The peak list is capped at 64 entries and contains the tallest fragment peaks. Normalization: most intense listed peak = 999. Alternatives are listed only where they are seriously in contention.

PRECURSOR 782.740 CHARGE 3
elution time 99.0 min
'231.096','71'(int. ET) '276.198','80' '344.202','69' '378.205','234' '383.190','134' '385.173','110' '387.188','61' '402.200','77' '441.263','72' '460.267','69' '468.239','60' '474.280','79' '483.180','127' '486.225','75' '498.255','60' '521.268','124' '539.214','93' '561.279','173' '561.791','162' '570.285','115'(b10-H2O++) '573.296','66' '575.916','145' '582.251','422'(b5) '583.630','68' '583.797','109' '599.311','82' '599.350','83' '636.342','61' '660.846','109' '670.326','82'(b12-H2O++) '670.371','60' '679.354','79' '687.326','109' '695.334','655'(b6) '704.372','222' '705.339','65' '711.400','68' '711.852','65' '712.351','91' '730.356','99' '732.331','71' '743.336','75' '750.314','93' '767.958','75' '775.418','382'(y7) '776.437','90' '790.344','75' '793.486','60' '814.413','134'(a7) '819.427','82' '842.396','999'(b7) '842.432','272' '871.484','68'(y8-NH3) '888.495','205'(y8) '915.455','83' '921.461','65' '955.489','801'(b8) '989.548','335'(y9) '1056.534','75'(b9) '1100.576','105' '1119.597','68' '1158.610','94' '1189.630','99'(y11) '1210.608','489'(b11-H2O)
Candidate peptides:
- HVTDEIFLTTAETIADLVTEK (0.99)
Modified residues: none
Monoisotopic mass: 2345.2002 Da
Cleavages seen: 9 of 20
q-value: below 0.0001

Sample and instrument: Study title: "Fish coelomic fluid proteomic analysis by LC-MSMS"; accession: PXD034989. Digestion protease: trypsin. Source instrument: timsTOF Pro.